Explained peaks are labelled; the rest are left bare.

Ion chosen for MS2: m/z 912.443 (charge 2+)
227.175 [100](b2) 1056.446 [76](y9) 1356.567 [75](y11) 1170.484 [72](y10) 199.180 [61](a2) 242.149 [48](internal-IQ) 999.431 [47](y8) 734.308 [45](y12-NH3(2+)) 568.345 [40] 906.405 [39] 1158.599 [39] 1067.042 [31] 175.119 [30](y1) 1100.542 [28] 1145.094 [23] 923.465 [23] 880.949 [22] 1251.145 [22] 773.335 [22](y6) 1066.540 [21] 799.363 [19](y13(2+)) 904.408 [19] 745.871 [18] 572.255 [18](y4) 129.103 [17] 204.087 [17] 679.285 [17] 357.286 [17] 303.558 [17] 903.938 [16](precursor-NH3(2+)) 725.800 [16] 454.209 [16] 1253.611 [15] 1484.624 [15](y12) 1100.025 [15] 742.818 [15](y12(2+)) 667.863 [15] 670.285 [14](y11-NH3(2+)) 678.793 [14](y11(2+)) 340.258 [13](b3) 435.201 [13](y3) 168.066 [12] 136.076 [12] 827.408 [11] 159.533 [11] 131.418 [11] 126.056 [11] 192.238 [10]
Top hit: LIIQWNGPESNHMER
Conf.: very strong
Mods: none
Formula: C79H122N24O24S
Intensity explained: 56%
Bond coverage: 10 of 14
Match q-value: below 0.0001
Source protein: Villin-1 (VIL1, Q3SZP7)
Protein's organism: Bos taurus
Measured neutral mass: 1822.871 Da
Residues the ladder does not order: P8-E9, S10-N11, M13-E14

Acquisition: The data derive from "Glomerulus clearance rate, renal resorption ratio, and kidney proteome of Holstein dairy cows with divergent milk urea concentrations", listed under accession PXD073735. Species of origin: Bos taurus. Conditions of this sample: strain: German Holstein; material: kidney cortex and medulla; medium: total mixed ration, 15% crude protein. The peptides come from proteins digested with trypsin. Mass spectrometer: Q Exactive HF.